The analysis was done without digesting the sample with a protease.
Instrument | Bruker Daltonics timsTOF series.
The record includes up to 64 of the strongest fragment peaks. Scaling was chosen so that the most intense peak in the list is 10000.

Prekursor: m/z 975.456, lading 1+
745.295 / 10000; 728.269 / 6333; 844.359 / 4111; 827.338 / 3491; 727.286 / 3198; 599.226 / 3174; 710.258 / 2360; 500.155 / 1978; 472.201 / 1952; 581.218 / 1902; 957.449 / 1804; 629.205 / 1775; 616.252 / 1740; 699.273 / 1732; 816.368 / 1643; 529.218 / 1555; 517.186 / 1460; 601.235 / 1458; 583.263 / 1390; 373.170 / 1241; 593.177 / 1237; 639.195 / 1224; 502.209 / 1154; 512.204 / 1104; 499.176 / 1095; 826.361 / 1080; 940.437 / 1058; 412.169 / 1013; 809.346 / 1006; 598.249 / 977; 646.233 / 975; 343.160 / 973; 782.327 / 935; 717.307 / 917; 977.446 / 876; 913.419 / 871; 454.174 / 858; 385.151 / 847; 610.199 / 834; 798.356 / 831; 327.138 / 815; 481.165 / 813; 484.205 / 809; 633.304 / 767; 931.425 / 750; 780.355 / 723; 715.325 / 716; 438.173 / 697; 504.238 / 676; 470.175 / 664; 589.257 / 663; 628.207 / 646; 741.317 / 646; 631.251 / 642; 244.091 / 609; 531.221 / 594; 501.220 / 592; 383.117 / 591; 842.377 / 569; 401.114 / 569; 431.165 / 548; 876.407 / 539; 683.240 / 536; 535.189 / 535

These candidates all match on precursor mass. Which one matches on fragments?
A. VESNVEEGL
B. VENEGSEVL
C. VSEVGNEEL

Candidate B: VENEGSEVL. How many b and y ions does each candidate match? 2 for A, 7 for B and 4 for C.

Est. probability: 99%
Peak annotations: 244.091 int EN, 343.160 b3, 373.170 int GSEV, 472.201 b4, 501.220 a5, 512.204 b5-NH3, 529.218 b5, 598.249 b6-H2O, 599.226 b6-NH3, 616.252 b6, 633.304 y6, 717.307 a7, 727.286 b7-H2O, 728.269 b7-NH3, 745.295 b7, 816.368 a8, 826.361 b8-H2O, 827.338 b8-NH3, 844.359 b8, 957.449 precursor-H2O